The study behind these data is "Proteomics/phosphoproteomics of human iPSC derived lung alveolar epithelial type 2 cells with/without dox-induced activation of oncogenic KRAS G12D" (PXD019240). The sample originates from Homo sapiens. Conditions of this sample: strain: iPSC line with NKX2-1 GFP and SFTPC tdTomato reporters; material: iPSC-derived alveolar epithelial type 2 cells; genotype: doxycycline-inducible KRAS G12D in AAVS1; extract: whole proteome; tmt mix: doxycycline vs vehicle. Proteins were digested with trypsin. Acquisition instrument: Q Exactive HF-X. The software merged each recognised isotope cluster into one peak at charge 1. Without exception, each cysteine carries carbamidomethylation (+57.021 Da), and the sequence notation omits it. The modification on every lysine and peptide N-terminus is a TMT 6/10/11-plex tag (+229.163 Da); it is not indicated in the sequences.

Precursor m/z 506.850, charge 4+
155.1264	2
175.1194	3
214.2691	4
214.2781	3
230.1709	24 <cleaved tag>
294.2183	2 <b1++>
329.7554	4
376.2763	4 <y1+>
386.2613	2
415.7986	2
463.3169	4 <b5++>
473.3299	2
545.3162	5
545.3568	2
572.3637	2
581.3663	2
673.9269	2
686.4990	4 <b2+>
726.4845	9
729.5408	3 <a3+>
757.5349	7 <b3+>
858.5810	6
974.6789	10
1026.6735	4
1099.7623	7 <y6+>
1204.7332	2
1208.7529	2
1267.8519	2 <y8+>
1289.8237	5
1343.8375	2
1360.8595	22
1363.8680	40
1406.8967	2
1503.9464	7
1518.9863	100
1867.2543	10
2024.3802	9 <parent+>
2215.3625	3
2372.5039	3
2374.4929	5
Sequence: KVAPAPAVVKK (prob. 90%)
Mods: only the fixed ones
Molecular formula: C84[13C]16H174N18[15N]4O20
Monoisotopic mass: 2023.3693 Da
Intensity explained: 20%
Bonds covered: 5 of 10
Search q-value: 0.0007
Source protein: Large ribosomal subunit protein eL8 (RPL7A, P62424)
Organism: Homo sapiens